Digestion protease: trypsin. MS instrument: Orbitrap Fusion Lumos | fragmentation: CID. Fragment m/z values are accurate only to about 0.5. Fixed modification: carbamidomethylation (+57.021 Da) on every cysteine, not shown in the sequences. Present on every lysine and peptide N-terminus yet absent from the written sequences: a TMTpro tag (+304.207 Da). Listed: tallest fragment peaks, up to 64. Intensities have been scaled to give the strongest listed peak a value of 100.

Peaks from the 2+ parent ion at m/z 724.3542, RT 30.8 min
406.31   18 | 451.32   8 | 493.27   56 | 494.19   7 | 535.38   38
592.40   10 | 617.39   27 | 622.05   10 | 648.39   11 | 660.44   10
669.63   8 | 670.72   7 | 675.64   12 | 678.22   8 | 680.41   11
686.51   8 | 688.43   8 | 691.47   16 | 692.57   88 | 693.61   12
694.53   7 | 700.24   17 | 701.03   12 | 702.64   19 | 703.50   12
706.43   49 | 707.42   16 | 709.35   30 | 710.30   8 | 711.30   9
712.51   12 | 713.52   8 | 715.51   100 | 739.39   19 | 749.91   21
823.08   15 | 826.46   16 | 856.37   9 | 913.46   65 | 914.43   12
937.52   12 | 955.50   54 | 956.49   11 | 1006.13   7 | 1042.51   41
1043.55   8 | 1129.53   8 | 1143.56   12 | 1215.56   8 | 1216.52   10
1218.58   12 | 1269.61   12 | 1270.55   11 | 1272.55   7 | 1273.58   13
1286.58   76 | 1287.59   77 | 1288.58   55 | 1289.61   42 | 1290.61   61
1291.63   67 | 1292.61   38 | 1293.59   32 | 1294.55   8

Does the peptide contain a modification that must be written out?
Modifications to report: none.

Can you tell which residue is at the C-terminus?
R, that is, arginine.

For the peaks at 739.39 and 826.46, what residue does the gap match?
The spacing of 87.07 matches serine (S), whose residue mass is 87.03.

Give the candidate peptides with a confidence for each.
TEGFSESSGSR
Confidence: 0.99

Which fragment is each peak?
ion	m/z
b1 or y4	406.31
y5	493.27
y5 isotope	494.19
b2	535.38
b3	592.40
y7	709.35
y7 isotope	710.30
precursor-18^2	715.51
b4	739.39
b5	826.46
y8	856.37
y9	913.46
y9 isotope	914.43
b6-18	937.52
b6	955.50
b6 isotope	956.49
y10	1042.51
y10 isotope	1043.55
b8	1129.53
b10	1273.58

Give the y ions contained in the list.
y5, y7, y8, y9 and y10.

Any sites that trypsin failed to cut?
No missed sites.

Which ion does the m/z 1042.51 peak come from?
The ion observed at m/z 1042.51 is y10. It represents the last 10 residues (EGFSESSGSR), charge 1+.

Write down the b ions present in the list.
b2, b3, b4, b5, b6, b8 and b10.